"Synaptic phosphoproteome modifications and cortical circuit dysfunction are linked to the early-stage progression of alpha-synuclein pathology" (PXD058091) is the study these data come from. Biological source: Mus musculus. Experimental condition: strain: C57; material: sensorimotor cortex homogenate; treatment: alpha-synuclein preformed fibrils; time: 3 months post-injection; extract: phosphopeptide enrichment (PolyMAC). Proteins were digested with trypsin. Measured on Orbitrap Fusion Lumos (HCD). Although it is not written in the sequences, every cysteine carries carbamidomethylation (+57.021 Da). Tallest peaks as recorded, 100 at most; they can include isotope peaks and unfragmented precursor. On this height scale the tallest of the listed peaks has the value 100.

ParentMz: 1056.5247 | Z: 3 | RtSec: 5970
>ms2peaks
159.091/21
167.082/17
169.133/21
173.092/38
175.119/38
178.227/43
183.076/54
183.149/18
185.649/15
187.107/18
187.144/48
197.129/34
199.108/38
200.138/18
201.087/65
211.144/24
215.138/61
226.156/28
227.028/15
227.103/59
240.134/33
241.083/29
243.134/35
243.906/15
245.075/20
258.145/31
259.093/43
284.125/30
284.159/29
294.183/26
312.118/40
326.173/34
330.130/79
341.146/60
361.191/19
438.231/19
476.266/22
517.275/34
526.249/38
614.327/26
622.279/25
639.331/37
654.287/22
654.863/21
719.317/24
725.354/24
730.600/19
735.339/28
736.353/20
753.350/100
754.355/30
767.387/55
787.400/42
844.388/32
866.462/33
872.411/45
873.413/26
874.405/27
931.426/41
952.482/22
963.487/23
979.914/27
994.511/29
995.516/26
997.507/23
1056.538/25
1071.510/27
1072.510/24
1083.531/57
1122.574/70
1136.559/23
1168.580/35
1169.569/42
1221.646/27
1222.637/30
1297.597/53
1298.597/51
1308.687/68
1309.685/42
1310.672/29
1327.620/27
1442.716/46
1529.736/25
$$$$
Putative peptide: THTQDAVPLTLGQEFSGYVQQVQYAMVR as its M+1 isotope (55%) / THTQDAVPLTLGQ[+0.9840]EFSGYVQQVQYAMVR (5%) / other (40%)
Peak identities (first sequence): 175.119 (y(1) +R) | 476.266 (y(4) +AMV) | 639.331 (y(5) +Y) | 767.387 (y(6) +Q) | 866.462 (y(7) +V) | 994.511 (y(8) +Q) | 1122.574 (y(9) +Q) | 1221.646 (y(10) +V) | 654.287 (b(6)) | 753.350 (b(7) +V) | 963.487 (b(9) +PL) | 735.339 (b(7)-H2O) | 725.354 (a(7)) | 754.355 (b(7) iso1) | 995.516 (y(8) iso1)